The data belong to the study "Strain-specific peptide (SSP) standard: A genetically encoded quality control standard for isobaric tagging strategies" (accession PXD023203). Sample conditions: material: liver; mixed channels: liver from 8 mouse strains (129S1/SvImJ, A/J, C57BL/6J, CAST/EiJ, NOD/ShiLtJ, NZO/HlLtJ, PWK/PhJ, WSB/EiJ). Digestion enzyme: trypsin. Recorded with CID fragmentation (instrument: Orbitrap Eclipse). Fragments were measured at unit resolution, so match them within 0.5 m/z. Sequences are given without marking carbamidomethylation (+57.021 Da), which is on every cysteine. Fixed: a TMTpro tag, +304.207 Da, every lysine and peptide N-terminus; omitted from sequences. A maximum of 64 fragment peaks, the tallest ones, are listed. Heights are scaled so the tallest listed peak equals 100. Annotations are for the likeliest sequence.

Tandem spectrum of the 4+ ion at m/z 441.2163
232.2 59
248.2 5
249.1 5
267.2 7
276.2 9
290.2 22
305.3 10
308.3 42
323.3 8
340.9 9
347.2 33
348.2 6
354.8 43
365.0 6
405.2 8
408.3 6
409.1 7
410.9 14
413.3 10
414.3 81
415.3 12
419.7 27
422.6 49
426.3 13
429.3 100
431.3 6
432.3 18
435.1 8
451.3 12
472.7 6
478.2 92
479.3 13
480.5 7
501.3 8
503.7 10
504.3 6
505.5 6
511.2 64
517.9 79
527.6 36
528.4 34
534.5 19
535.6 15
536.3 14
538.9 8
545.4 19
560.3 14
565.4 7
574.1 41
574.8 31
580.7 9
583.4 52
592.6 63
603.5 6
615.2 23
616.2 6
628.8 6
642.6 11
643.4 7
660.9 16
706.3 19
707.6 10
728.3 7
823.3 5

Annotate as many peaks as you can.
232.2 y2; 347.2 y3; 478.2 y4; 615.2 y5; 308.3 y5²⁺; 728.3 y6; 365.0 y6²⁺; 527.6 y8²⁺; 592.6 y9²⁺; 660.9 y10²⁺; 290.2 b2²⁺; 354.8 b3²⁺; 517.9 b5²⁺; 574.1 b6²⁺; 429.3 b7³⁺; 511.2 b9³⁺; 414.3 a1; 479.3 y4 iso1; 616.2 y5 iso1

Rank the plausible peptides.
HHEYYLHMDGR, 0.99

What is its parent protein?
ATP-binding cassette sub-family D member 3 (Abcd3, P55096), residues 632 to 642.